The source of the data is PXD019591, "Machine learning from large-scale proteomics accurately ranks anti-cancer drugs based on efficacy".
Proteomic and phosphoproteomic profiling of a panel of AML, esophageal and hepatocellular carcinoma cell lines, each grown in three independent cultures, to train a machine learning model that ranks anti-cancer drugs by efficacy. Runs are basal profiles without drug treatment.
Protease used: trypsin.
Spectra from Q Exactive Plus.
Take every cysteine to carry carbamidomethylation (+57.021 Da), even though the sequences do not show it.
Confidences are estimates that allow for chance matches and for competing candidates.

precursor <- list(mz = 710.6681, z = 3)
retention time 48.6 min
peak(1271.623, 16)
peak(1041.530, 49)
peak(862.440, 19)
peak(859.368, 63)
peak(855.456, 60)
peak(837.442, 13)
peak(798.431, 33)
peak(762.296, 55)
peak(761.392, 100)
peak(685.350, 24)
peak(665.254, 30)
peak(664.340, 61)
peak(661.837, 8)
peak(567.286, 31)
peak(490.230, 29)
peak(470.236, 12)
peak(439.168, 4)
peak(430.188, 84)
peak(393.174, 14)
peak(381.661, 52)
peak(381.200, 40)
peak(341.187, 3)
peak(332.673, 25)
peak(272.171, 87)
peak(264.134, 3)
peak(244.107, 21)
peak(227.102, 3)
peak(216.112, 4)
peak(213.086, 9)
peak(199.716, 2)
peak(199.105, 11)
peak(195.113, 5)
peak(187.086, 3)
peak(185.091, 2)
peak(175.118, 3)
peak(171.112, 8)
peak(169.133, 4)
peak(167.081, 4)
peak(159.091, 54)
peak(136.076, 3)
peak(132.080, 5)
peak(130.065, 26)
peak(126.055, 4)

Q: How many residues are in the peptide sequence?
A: Its length is 19 residues.

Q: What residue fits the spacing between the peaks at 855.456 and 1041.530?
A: The residue mass of tryptophan (W) is 186.079, which matches the gap of 186.074.

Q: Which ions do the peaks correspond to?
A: [(761.392, "y7-H3PO4"), (272.171, "y2"), (430.188, "y7++"), (859.368, "y7"), (664.340, "y6-H3PO4"), (855.456, "b9"), (159.091, "immonium W"), (381.661, "y6++"), (1041.530, "b10"), (381.200, "y7-H3PO4++"), (798.431, "b8"), (567.286, "y5-H3PO4"), (332.673, "y6-H3PO4++"), (685.350, "b7"), (244.107, "GW internal"), (862.440, "y8-H3PO4"), (1271.623, "b12"), (837.442, "b9-H2O"), (470.236, "y4-H3PO4"), (199.105, "TP internal"), (171.112, "IG internal"), (195.113, "PP internal"), (167.081, "SP-H2O internal"), (216.112, "GW-CO internal"), (439.168, "y3"), (175.118, "y1"), (341.187, "y3-H3PO4"), (227.102, "PE internal"), (185.091, "SP internal")]

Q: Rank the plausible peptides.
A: KGSPVSEIGWETPPPES(ph)PR, probability 0.99

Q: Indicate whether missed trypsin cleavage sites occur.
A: 1, namely after K1.

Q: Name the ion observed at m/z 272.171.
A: m/z 272.171 is due to y2, that is, the last 2 residues (PR), charge 1+.

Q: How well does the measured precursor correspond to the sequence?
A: -0.3 ppm, based on a calculated m/z of 710.6683.